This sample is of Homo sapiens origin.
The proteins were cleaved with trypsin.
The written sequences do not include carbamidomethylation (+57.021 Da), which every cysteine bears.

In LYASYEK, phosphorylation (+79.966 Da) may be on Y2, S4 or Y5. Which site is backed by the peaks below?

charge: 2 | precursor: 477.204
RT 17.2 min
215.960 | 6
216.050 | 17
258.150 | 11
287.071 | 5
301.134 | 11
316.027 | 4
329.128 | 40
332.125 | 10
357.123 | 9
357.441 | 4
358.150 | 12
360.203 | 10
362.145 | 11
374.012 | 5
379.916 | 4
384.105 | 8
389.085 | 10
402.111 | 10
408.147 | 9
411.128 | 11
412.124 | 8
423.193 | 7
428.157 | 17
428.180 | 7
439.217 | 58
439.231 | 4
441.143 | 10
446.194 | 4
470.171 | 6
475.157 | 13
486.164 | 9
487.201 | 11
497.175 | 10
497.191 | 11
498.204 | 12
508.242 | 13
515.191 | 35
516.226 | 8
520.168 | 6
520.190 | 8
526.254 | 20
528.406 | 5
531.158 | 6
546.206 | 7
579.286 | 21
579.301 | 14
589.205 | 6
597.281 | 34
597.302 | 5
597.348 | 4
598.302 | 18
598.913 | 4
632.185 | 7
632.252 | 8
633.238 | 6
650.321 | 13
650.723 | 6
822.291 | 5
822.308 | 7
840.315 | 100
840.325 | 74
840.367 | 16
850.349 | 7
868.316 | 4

The modification is on Y2: LY[+79.9663]ASYEK. Putting the modification on Y2 matches b3+ at 428.157, y4+ at 526.254 and y5+ at 597.281; putting it on S4 does not. Ion evidence (y3+ at 439.217, b4+ at 515.191 and y5+ at 597.281) fits Y2, not Y5.

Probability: 95%
What each peak is: 258.150 is y2-H2O+, 329.128 is a2+, 357.123 is b2+, 428.157 is b3+, 439.217 is y3+, 497.175 is b4-H2O+, 508.242 is y4-H2O+, 515.191 is b4+, 526.254 is y4+, 579.286 is y5-H2O+, 597.281 is y5+, 822.308 is y6-H2O+, 840.315 is y6+